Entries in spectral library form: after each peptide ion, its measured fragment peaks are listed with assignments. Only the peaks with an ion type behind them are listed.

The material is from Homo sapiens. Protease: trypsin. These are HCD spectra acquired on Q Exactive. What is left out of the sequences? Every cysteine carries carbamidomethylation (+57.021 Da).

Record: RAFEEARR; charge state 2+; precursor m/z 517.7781
509.2643 1.000 (p-NH3^2)
175.1186 0.895 (y1)
439.7266 0.662 (y7^2)
508.7714 0.543 (p-H2O^2)
860.4346 0.379 (b7)
633.2971 0.181 (b5)
157.1081 0.126 (y1-H2O)
430.7213 0.095 (b7^2)
878.4454 0.094 (y7)
112.0870 0.083 (imm(R-NH3))
504.2555 0.078 (b4)
843.4061 0.071 (b7-NH3)
704.3337 0.063 (b6)
402.2551 0.061 (y3)
431.2136 0.053 (y7-NH3^2)
616.2718 0.041 (b5-NH3)
605.3029 0.039 (a5)
531.2980 0.038 (y4)
158.0919 0.029 (y1-NH3)
211.1184 0.026 (b2-NH3)
Est. probability: 95%

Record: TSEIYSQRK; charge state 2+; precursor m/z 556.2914
681.3661 1.000 (y5)
794.4499 0.473 (y6)
300.1187 0.428 (b3-H2O)
518.3041 0.390 (y4)
923.4920 0.364 (y7)
129.1021 0.346 (y1-H2O)
318.1292 0.297 (b3)
189.0868 0.247 (b2)
161.0918 0.223 (a2)
171.0761 0.214 (b2-H2O)
505.7663 0.172 (y8^2)
102.0552 0.133 (imm(E))
453.2443 0.124 (y7-H2O^2)
462.2501 0.099 (y7^2)
147.1125 0.080 (y1)
547.2875 0.077 (p-H2O^2)
664.3387 0.075 (y5-NH3)
397.7286 0.074 (y6^2)
1010.5220 0.074 (y8)
217.0817 0.067 (int. SE)
341.1877 0.057 (y5^2)
136.0752 0.053 (imm(Y))
431.2717 0.053 (y3)
905.4838 0.051 (y7-H2O)
130.0862 0.051 (y1-NH3)
431.2141 0.051 (b4)
403.2176 0.044 (a4)
199.0708 0.043 (int. SE-H2O)
663.3554 0.041 (y5-H2O)
330.1651 0.040 (int. SEI)
303.2133 0.031 (y2)
906.4718 0.029 (y7-NH3)
535.2598 0.029 (int. YSQR)
777.4271 0.025 (y6-NH3)
101.0711 0.024 (imm(Q))
496.7602 0.017 (y8-H2O^2)
501.2766 0.016 (y4-NH3)
Est. probability: 99%

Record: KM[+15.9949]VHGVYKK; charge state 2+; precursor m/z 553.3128
129.1020 1.000 (y1-H2O)
521.3121 0.452 (p-CH4SO^2)
147.1121 0.292 (y1)
830.4835 0.234 (y7)
767.4150 0.204 (b7-CH4SO)
130.0857 0.194 (y1-NH3)
731.4154 0.185 (y6)
594.3598 0.182 (y5)
895.5125 0.115 (b8-CH4SO)
913.5242 0.110 (y8-CH4SO)
977.5118 0.096 (y8)
448.2645 0.094 (b4-CH4SO)
604.3533 0.081 (b6-CH4SO)
275.2065 0.080 (y2)
959.5087 0.073 (b8)
212.1395 0.063 (b2-CH4SO)
366.2123 0.062 (y6^2)
512.2625 0.060 (b4)
438.2697 0.051 (y3)
Est. probability: 99%

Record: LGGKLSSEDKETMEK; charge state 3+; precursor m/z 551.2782
129.1021 1.000 (y1-H2O)
769.8696 0.586 (y14^2)
147.1125 0.371 (y1)
513.5828 0.257 (y14^3)
130.0860 0.239 (y1-NH3)
648.8008 0.227 (y11^2)
102.0551 0.196 (imm(E))
1183.5127 0.194 (y10)
637.2838 0.187 (y5)
356.2285 0.176 (b4)
508.2427 0.164 (y4)
592.2597 0.142 (y10^2)
440.7065 0.139 (y7^2)
741.3591 0.129 (y13^2)
258.1426 0.128 (y2-H2O)
880.4058 0.122 (y7)
171.1126 0.110 (b2)
765.3781 0.103 (y6)
1296.5958 0.097 (y11)
276.1550 0.091 (y2)
243.1450 0.089 (int. GGK)
Est. probability: 99%

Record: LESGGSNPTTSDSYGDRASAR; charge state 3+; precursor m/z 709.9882
943.4141 1.000 (y19^2)
742.3394 0.954 (b8)
215.1387 0.428 (a2)
243.1335 0.280 (b2)
899.8986 0.252 (y18^2)
491.7375 0.192 (y9^2)
799.3609 0.182 (y15^2)
871.3877 0.149 (y17^2)
1007.9359 0.135 (y20^2)
842.8766 0.125 (y16^2)
934.9076 0.106 (y19-NH3^2)
560.3251 0.102 (y5)
693.8137 0.091 (y13^2)
733.8323 0.087 (y14-NH3^2)
982.4686 0.084 (y9)
733.3344 0.081 (y14-H2O^2)
643.2902 0.079 (y12^2)
934.4084 0.068 (y19-H2O^2)
175.1186 0.065 (y1)
998.9304 0.063 (y20-H2O^2)
592.7664 0.057 (y11^2)
102.0551 0.055 (imm(E))
202.0819 0.040 (int. SN)
549.2508 0.035 (y10^2)
502.2132 0.035 (int. PTTSD)
330.1649 0.030 (b3)
404.2247 0.027 (y4)
1167.4948 0.027 (y11-NH3)
790.8494 0.024 (y15-NH3^2)
145.0605 0.023 (int. SG)
1466.6508 0.022 (y14-NH3)
715.3439 0.021 (y7-NH3)
289.1127 0.020 (int. SGGS)
1268.5397 0.020 (y12-NH3)
627.2720 0.019 (b7-H2O)
965.4447 0.018 (y9-NH3)
280.6664 0.018 (y5^2)
Est. probability: 99%